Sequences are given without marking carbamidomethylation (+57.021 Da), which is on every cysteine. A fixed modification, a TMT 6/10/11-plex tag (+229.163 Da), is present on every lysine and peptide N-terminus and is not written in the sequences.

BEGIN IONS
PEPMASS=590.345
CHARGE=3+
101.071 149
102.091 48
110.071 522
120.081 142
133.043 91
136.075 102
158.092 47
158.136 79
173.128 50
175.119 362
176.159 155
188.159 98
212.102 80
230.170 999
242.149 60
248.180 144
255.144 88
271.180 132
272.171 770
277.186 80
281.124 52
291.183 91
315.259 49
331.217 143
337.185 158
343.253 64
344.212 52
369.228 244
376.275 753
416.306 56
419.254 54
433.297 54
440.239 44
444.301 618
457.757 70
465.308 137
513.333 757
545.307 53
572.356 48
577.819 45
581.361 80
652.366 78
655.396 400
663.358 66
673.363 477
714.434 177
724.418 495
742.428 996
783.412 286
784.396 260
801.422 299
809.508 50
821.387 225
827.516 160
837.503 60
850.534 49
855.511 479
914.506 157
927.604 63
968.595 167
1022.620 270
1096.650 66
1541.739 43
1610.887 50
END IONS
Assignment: TLPNSLIQCHK - 0.99
Mods: only the fixed ones | Monoisotopic mass: 1768.0071 Da | Intensity explained: 68% | Backbone bonds with an ion: 9 of 10 | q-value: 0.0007 | Protein match: Paired amphipathic helix protein Sin3a (NEMVEDRAFT_v1g104010, A7S4D8)
Peaks accounted for: 376.275 y1, 513.333 y2, 673.363 y3, 337.185 y3 2+, 801.422 y4, 914.506 y5, 457.757 y5 2+, 663.358 y9 2+, 331.217 b1, 444.301 b2, 655.396 b4, 742.428 b5, 855.511 b6, 968.595 b7, 1096.650 b8, 783.412 y4-H2O, 784.396 y4-NH3, 724.418 b5-H2O, 837.503 b6-H2O, 416.306 a2, 714.434 a5, 827.516 a6, 212.102 internal-PN, 242.149 internal-IQ, 101.071 immonium Q, 110.071 immonium H, 133.043 immonium C(cam), 230.170 whole tag

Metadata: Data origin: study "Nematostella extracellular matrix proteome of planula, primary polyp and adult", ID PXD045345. The biological source of the sample is Nematostella vectensis. The study defines the extracellular matrix proteome (matrisome) of the sea anemone Nematostella vectensis and how it changes across life stages. Decellularized mesoglea from planula larvae (3 dpf), primary polyps (10 dpf) and adults was analysed in biological triplicates by TMT9plex quantitative proteomics with high pH fractionation. Sample conditions: material: decellularized mesoglea (extracellular matrix). Peptides were generated by digestion with trypsin. The mass spectrometer was Q Exactive.